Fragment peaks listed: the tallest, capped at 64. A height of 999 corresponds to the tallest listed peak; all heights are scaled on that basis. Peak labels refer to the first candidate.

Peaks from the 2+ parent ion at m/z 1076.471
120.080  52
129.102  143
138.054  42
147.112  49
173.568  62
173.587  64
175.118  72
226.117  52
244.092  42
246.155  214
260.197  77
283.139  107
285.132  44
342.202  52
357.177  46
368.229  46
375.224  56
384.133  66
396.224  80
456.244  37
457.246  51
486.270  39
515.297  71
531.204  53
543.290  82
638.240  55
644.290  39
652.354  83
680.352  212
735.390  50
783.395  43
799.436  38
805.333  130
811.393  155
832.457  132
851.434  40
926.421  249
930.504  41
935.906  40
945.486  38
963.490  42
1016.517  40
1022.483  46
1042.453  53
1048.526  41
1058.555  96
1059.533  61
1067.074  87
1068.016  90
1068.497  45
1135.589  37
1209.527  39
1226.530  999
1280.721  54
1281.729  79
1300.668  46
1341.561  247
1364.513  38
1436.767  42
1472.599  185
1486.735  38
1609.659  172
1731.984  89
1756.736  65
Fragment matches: {"120.080": "immonium F", "175.118": "y1", "226.117": "int PQ", "246.155": "y2", "283.139": "b3", "285.132": "int FH", "368.229": "a4", "384.133": "int HMD", "396.224": "b4", "486.270": "int PQLF", "515.297": "a5", "531.204": "int FHMD", "543.290": "b5", "638.240": "y5", "652.354": "a6", "680.352": "b6", "783.395": "a7", "805.333": "y14^2", "811.393": "b7", "926.421": "b8", "1042.453": "y9", "1226.530": "y11", "1341.561": "y12", "1472.599": "y13", "1609.659": "y14", "1756.736": "y15"}
Best candidate: GPQLFHMDPSGTFVQC[Methylthio]DAR
Est. probability: 0.99
Modified residues: methylthio (MMTS) blocking on C16; Molecular formula: C92H138N26O28S3; Theoretical neutral mass: 2150.9336 Da; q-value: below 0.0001; Residues the ladder does not order: G1-Q3, P9-S10, G11-V14, Q15-D17

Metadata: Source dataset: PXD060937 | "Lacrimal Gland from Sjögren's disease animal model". Sample organism: Mus musculus. Experimental condition: material: lacrimal gland; strain: BALB/c; health: healthy control; time: 38 weeks of age; extract: urea lysate, S-Trap tryptic digest. Protein cleavage by trypsin. The peptide ions were fragmented by HCD; the mass spectrometer was Orbitrap Fusion ETD.